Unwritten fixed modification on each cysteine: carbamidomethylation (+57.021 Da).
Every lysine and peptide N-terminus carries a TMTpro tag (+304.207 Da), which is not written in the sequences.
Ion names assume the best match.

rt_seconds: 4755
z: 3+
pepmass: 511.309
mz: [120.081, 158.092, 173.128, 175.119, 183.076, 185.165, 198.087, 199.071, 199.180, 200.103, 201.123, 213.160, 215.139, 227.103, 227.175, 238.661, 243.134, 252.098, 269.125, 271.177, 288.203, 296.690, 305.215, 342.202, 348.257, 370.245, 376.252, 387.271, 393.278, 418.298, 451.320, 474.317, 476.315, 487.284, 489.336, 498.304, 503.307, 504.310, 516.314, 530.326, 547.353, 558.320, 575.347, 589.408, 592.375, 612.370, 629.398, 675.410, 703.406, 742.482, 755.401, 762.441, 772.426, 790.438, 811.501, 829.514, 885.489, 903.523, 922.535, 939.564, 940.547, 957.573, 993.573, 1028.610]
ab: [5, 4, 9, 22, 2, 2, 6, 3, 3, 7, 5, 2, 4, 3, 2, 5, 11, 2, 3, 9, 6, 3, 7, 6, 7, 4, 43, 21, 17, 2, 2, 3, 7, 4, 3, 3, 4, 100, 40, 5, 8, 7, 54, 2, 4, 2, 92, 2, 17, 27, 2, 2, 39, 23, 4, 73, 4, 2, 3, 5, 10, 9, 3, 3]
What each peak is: 175.119 is y1 | 288.203 is y2 | 387.271 is y3 | 516.314 is y4 | 629.398 is y5 | 742.482 is y6 | 829.514 is y7 | 957.573 is y8 | 1028.610 is y9 | 376.252 is b1 | 504.310 is b2 | 575.347 is b3 | 703.406 is b4 | 790.438 is b5 | 903.523 is b6 | 158.092 is y1-NH3 | 271.177 is y2-NH3 | 370.245 is y3-NH3 | 498.304 is y4-H2O | 612.370 is y5-NH3 | 811.501 is y7-H2O | 939.564 is y8-H2O | 940.547 is y8-NH3 | 487.284 is b2-NH3 | 558.320 is b3-NH3 | 772.426 is b5-H2O | 348.257 is a1 | 476.315 is a2 | 547.353 is a3 | 675.410 is a4 | 762.441 is a5 | 173.128 is internal SI-CO | 185.165 is internal VL-CO | 199.180 is internal IL-CO | 200.103 is internal QA | 201.123 is internal SI | 213.160 is internal VL | 215.139 is internal LE-CO | 227.175 is internal IL | 243.134 is internal LE | 342.202 is internal LEV | 305.215 is whole tag
Candidate sequences:
#1 AQAQSILEVLR (0.99)
PTMs: only the fixed ones
Formula: C61[13C]7H119N17[15N]2O20
Calculated mass: 1530.9054 Da
Explained intensity: 89%
Bond coverage: 10 of 10
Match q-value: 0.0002
Neutral mass: 1530.905 Da

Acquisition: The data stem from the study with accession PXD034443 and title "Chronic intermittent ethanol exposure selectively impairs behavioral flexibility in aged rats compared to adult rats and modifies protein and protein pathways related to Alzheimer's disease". The sample was prepared from Rattus norvegicus. The sample: material: hippocampus; time: aged (70 weeks old at start); tmt mix: ethanol gavage and water gavage rats; fraction: 9. Enzyme used for proteolysis: trypsin. Acquisition instrument: Q Exactive HF.